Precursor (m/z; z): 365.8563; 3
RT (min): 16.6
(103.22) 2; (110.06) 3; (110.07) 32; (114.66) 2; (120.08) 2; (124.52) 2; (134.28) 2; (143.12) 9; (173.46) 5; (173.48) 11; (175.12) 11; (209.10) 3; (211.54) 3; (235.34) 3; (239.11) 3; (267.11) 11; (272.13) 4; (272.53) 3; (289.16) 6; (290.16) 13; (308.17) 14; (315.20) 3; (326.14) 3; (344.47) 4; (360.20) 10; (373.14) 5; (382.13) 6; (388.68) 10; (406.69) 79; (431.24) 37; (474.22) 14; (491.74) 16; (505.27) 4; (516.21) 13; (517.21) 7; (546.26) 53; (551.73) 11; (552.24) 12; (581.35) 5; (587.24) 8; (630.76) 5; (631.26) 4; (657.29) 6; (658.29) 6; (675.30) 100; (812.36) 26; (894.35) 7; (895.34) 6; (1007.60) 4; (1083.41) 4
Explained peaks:
110.07 → immonium H
143.12 → a(2)+
175.12 → y(1)+
239.11 → int. HE-CO
267.11 → int. HE
272.13 → y(2)-NH3+
289.16 → y(2)+
308.17 → int. GIH
360.20 → y(3)+
382.13 → int. HED
406.69 → y(7)++
431.24 → y(4)+
491.74 → y(9)++
546.26 → y(5)+
657.29 → y(6)-H2O+
675.30 → y(6)+
812.36 → y(7)+
Proposed sequence: LGIHEDAANR (0.99)
Elemental formula: C45H74N16O16 | Theoretical neutral mass: 1094.5469 Da | Precursor mass error: +0.2 ppm | Intensity explained: 69% | Protein match: Hsp90-like protein (hsp90, B6JYK3) | Residues: 423-432 | Species: Schizosaccharomyces japonicus | Precursor neutral mass: 1094.547 Da

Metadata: The sample material stems from Schizosaccharomyces japonicus. The sample: material: vegetative cells; genotype: parental strain (untagged); treatment: no bait (parental control); extract: streptavidin enrichment of biotinylated proteins. The proteins had been digested by trypsin. MS/MS on Orbitrap Fusion, fragmentation by HCD.